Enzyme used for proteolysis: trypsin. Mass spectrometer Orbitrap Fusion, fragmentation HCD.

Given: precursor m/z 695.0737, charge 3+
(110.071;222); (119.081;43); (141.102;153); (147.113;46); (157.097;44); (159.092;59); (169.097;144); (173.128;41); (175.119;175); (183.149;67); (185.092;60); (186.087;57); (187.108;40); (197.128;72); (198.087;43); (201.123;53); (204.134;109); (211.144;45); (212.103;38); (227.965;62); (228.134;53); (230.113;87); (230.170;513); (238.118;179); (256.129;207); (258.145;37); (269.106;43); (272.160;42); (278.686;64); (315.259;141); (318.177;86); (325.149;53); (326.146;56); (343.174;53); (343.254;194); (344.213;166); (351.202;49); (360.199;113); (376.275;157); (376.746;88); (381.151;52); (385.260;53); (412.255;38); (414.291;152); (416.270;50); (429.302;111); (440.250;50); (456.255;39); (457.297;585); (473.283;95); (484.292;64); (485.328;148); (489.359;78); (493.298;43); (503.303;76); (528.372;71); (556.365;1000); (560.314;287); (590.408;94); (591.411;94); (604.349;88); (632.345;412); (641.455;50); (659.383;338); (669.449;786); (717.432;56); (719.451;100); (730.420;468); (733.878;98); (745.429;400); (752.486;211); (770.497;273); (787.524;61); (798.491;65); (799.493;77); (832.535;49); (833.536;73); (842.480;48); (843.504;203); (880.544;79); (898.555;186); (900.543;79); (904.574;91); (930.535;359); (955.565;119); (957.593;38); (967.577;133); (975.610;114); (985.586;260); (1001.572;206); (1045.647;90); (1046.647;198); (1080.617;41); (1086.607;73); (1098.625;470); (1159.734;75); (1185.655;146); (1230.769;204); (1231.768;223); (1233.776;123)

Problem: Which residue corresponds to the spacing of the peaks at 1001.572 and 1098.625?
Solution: The residue mass of proline (P) is 97.053, which matches the gap of 97.053.

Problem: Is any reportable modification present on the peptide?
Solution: Yes, record a TMT 6/10/11-plex tag on the N-terminus.

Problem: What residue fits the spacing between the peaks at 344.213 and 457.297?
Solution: The step is 113.084; leucine or isoleucine (L/I) has residue mass 113.084 and matches it.

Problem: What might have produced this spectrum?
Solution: [+229.1629]-NIVLTQSPASLAVSLGQR, probability 0.99

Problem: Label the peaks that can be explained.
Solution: 141.102: internal PA-CO | 157.097: internal SP-CO | 169.097: internal PA | 173.128: internal SL-CO | 175.119: y1 | 185.092: internal SP | 186.087: internal GQ | 187.108: internal VS | 201.123: internal SL | 212.103: internal TQ-H2O | 230.113: internal TQ | 230.170: cleaved tag | 238.118: internal SPA-H2O | 256.129: internal SPA | 258.145: internal AVS | 272.160: internal ASL | 343.174: y3-NH3 | 344.213: b1 | 360.199: y3 | 429.302: a2 | 440.250: internal PASLA | 456.255: y4-NH3 | 457.297: b2 | 473.283: y4 | 528.372: a3 | 556.365: b3 | 560.314: y5 | 641.455: a4 | 659.383: y6 | 669.449: b4 | 730.420: y7 | 752.486: b5-H2O | 770.497: b5 | 843.504: y8 | 880.544: b6-H2O | 898.555: b6 | 930.535: y9 | 957.593: a7 | 967.577: b7-H2O | 985.586: b7 | 1001.572: y10 | 1080.617: y11-H2O | 1098.625: y11 | 1185.655: y12